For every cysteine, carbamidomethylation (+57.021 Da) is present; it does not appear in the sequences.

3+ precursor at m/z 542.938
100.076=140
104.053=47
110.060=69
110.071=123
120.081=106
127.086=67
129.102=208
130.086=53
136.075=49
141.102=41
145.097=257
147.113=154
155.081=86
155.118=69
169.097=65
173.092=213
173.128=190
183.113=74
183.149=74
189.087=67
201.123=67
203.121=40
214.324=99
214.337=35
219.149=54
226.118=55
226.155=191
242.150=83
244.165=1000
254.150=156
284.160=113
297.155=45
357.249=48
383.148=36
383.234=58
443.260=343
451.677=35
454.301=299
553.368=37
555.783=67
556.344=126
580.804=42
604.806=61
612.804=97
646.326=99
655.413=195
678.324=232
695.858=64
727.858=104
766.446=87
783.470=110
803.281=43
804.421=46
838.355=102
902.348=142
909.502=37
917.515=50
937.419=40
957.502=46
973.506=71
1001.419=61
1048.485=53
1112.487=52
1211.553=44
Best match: ATVMGGHGDTM(ox)VPLPK
Confidence in the match: 0.95
Other candidates: nothing close
Modifications: oxidation on M11
Theoretical neutral mass: 1625.7905 Da
Intensity explained: 58%
Cleavages seen: 10 of 15
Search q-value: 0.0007
Observed mass: 1625.792 Da
Fragment ions:
104.053 imm(M)
110.071 imm(H)
129.102 y1-H2O
130.086 y1-NH3
145.097 a2
147.113 y1
155.081 b2-H2O
173.092 b2
173.128 internal-TV-CO
183.113 internal-TV-H2O
201.123 internal-TV
226.155 y2-H2O
244.165 y2
254.150 b3-H2O
357.249 y3
383.148 internal-MGGH
454.301 y4
553.368 y5
555.783 y10^2
580.804 y12-CH4SO^2
612.804 y12^2
646.326 y13-CH4SO^2
678.324 y13^2
695.858 y14-CH4SO^2
727.858 y14^2
909.502 y9-CH4SO
973.506 y9

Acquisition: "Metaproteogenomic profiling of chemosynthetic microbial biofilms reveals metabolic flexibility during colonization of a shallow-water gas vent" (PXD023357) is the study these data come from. The digest was prepared with trypsin.